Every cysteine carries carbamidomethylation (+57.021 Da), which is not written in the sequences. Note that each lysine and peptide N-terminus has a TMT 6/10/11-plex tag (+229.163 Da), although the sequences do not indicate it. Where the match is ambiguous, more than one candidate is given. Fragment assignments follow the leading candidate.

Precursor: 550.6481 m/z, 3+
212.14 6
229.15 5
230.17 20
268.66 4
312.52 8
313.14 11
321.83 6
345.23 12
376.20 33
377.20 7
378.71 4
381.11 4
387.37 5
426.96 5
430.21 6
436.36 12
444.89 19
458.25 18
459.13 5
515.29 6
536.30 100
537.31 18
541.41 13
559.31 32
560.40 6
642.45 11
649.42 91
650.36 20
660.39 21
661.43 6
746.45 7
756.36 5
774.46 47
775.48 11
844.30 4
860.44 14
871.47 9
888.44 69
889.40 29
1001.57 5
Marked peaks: [(376.20, "y1"), (536.30, "y2"), (268.66, "y2 2+"), (649.42, "y3"), (345.23, "b1"), (458.25, "b2"), (559.31, "b3"), (660.39, "b4"), (774.46, "b5"), (888.44, "b6"), (444.89, "b6 2+"), (1001.57, "b7"), (541.41, "b3-H2O"), (642.45, "b4-H2O"), (756.36, "b5-H2O"), (378.71, "b5-H2O 2+"), (871.47, "b6-NH3"), (860.44, "a6"), (377.20, "y1 isotope"), (459.13, "b2 isotope"), (537.31, "y2 isotope"), (560.40, "b3 isotope"), (650.36, "y3 isotope"), (661.43, "b4 isotope"), (775.48, "b5 isotope"), (889.40, "b6 isotope")]
First choice: DLTTNNILCK
Confidence: almost certain, 99%
Formula: C65[13C]8H126N16[15N]2O22S; Matched intensity: 85%; Backbone bonds with an ion: 9 of 9; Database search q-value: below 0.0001; Protein's organism: Mus musculus; Neutral mass: 1648.922 Da; Order not fixed by the main ion series: none

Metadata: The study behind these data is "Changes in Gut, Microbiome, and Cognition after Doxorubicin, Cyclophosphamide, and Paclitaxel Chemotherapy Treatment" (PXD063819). The sample was obtained from Mus musculus. Digestion protease: trypsin. Spectrometer: Orbitrap Eclipse. Fragment tolerance: 0.5 m/z.